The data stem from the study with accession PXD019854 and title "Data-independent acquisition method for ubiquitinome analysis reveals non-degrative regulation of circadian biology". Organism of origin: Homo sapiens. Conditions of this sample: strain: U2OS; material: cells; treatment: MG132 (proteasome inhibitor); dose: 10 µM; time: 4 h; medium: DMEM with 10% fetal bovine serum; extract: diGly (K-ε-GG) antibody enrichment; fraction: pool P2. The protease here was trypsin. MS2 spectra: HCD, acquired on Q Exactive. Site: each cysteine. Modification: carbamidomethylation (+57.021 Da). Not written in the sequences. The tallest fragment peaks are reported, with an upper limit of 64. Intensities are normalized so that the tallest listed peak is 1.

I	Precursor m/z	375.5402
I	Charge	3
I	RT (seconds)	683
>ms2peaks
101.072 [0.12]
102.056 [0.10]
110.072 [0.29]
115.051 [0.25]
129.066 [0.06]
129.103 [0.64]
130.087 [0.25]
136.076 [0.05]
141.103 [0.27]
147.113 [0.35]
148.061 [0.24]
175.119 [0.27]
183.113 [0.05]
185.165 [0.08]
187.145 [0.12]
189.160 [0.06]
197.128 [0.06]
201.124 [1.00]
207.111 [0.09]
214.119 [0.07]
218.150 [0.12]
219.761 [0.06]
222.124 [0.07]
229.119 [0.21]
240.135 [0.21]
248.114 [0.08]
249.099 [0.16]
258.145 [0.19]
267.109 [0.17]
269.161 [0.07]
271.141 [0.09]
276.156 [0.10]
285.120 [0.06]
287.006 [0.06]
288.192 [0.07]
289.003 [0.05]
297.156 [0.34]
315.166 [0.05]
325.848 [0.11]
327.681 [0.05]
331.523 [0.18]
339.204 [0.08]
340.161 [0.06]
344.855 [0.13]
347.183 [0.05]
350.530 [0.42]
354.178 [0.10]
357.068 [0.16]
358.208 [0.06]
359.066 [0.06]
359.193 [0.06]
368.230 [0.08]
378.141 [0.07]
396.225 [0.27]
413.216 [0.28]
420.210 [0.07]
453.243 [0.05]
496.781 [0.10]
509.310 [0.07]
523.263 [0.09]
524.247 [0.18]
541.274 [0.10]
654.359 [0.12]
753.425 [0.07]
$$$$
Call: EK[GG]VLQHEK
P(correct): 99%
Modifications: a diglycine remnant of ubiquitin on K2 | Explained intensity: 34% | Order not shown by the fragments: E1-K2
Annotated peaks:
  129.10 y1-H2O
  147.11 y1
  110.07 immonium H
  413.22 y3
  130.09 y1-NH3
  258.15 y2-H2O
  524.25 y4-NH3
  101.07 immonium Q
  654.36 y5
  276.16 y2
  102.06 a1
  354.18 b2-H2O
  541.27 y4
  523.26 y4-H2O
  207.11 y3(2+)
  271.14 y4(2+)
  753.43 y6
  327.68 y5(2+)
  453.24 b3-H2O